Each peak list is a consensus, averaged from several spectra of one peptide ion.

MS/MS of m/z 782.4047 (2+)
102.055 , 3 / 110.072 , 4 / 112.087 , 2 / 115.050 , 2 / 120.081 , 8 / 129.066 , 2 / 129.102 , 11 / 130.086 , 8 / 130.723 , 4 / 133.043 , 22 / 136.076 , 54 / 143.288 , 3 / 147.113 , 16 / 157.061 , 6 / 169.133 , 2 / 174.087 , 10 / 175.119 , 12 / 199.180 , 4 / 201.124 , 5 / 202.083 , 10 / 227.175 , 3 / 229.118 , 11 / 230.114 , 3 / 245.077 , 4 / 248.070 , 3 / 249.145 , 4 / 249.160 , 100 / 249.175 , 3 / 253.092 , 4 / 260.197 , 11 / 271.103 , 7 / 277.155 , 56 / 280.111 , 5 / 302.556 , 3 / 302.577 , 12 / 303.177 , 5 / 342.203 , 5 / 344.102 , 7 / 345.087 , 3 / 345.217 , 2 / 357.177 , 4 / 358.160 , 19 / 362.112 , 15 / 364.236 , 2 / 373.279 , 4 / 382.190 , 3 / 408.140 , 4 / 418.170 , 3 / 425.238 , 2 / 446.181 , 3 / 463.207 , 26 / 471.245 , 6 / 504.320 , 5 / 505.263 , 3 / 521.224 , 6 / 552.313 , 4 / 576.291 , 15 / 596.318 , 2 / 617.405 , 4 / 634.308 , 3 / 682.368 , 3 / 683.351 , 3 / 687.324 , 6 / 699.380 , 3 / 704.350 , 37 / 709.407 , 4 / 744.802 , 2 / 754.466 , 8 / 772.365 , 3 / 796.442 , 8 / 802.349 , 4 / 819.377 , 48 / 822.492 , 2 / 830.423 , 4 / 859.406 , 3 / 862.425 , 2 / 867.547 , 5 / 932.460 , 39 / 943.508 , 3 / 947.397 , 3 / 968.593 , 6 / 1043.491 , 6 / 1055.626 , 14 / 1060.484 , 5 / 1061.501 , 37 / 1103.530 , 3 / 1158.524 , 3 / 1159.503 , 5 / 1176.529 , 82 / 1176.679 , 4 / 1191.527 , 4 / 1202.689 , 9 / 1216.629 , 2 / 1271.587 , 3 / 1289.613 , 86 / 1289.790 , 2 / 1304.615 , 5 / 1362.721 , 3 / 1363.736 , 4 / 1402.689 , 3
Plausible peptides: {"NSC(+57.02)FSTIHLMIIK": "very high, 99%"}
Theoretical neutral mass: 1562.7949 Da
Intensity explained: 20%
Order not fixed by the main ion series: N1-S2
Peak annotations: imm H 110.072, imm F 120.081, y1-18 129.102, y1-17 130.086, imm C(cam) 133.043, y1 147.113, a2 174.087, b2 202.083, y2 260.197, b3-18 344.102, b3-17 345.087, b3 362.112, y3 373.279, y4 504.320, y5 617.405, y6 754.466, y7 867.547, b8 947.397, y8 968.593, y9 1055.626, b9 1060.484, b10 1191.527, y10 1202.689, b11 1304.615, y11 1362.721, y11 isotope 1363.736

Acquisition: Taxon: Escherichia coli. Fragment ions were generated by HCD.